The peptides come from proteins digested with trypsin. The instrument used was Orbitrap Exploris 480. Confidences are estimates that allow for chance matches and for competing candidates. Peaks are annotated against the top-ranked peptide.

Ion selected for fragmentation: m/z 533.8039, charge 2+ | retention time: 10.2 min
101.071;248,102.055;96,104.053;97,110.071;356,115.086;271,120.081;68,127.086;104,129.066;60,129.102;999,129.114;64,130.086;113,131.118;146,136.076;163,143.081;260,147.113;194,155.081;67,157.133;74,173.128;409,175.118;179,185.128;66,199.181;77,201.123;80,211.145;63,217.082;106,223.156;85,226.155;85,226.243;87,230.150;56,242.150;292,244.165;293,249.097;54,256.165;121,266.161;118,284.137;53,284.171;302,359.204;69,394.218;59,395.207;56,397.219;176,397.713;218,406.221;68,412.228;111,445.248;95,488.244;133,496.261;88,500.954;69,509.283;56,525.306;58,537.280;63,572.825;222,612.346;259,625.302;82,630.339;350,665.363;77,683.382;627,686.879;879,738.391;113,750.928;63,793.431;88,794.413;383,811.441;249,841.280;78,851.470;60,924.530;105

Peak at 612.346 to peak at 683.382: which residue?
The difference is 71.036, which corresponds to alanine (A), residue mass 71.037.

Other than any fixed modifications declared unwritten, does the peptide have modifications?
Nope.

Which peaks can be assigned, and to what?
129.102 y1-18; 683.382 y6; 794.413 y7-17; 110.071 imm H; 284.171 y2; 115.086 a2; 143.081 b2; 612.346 y5; 811.441 y7; 101.071 imm Q; 397.713 y7-17(2+); 147.113 y1; 397.219 y7-18(2+); 256.165 b3; 266.161 y2-18; 130.086 y1-17; 412.228 y3; 924.530 y8; 793.431 y7-18; 406.221 y7(2+); 394.218 y3-18; 395.207 y3-17

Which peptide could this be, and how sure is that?
AALQASLQHK
Chance of being right: 0.99
Runners-up: none in contention

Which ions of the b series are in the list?
b2 and b3.